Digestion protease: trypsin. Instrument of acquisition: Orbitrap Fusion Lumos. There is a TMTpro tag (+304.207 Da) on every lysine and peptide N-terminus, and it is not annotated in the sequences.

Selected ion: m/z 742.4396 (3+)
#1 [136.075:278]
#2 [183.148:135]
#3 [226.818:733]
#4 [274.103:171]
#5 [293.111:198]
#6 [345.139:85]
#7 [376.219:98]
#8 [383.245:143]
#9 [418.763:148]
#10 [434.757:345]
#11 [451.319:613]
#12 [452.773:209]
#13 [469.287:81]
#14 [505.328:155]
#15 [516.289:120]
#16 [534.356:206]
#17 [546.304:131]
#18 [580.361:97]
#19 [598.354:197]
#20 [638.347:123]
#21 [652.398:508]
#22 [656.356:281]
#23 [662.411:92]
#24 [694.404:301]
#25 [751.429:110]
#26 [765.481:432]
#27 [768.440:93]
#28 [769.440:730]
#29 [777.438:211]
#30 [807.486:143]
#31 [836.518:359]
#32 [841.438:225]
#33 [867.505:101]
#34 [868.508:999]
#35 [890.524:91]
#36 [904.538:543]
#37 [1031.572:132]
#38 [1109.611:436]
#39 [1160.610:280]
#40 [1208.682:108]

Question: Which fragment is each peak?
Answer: y1 451.319, y5 904.538, b3 652.398, b8 1109.611, b4 765.481, b5 836.518, y3 694.404, y5^2 452.773, internal-TGD 274.103, b2 505.328, y4 807.486, b9 1208.682, y2 580.361, internal-ATGD 345.139

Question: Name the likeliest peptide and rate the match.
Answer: SLFLATGDVLPLNEK
Confidence in the match: 99%

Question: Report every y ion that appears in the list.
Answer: y1, y2, y3, y4 and y5.

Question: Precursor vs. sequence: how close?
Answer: +0.2 ppm, based on a calculated m/z of 742.4394.

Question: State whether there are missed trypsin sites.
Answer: None present.